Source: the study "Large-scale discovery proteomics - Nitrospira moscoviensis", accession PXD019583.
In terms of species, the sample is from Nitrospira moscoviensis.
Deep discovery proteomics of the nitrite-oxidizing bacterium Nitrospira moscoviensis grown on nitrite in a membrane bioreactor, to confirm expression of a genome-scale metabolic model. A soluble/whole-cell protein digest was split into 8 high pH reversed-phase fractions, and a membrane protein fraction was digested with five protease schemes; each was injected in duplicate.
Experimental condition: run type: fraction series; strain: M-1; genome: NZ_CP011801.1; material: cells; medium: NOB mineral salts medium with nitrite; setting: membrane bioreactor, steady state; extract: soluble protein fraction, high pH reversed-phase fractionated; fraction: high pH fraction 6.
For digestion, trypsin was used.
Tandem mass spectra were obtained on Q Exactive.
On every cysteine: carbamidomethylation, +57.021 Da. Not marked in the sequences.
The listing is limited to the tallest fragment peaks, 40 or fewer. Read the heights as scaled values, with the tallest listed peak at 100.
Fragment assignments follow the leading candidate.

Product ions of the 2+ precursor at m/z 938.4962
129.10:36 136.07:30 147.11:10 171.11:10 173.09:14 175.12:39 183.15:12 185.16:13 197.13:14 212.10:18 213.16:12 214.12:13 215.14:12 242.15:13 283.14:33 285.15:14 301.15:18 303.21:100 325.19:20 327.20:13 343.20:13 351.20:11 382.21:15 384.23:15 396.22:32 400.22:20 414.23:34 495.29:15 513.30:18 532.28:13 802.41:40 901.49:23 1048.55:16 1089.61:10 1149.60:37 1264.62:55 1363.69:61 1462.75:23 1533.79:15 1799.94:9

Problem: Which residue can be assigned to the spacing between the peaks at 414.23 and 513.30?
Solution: The two peaks differ by 99.07; this matches valine (V), residue mass 99.07.

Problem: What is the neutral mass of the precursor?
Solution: 1874.978 Da, obtained as 2 × (m/z − 1.00728).

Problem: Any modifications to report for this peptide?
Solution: No, nothing to report.

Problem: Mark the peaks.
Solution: y_1 at 175.12, y_2 at 303.21, y_5 at 532.28, y_8 at 802.41, y_9 at 901.49, y_10 at 1048.55, y_11 at 1149.60, y_12 at 1264.62, y_13 at 1363.69, y_14 at 1462.75, y_15 at 1533.79, b_3 at 242.15, b_4 at 343.20, b_5 at 414.23, b_6 at 513.30, b_4-18 at 325.19, b_5-18 at 396.22, b_6-18 at 495.29, internal-AV at 171.11, internal-TA at 173.09, internal-IT-18 at 197.13, internal-NV at 214.12, internal-IT at 215.14, internal-GDK at 301.15

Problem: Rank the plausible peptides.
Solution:
- GAITAVVDTFVGNVGGDKR, probability 99%

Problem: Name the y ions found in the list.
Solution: y1, y2, y5, y8, y9, y10, y11, y12, y13, y14 and y15.

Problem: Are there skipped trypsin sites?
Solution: Number missed: 1, directly after K18.

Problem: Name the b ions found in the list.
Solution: b3, b4, b5 and b6.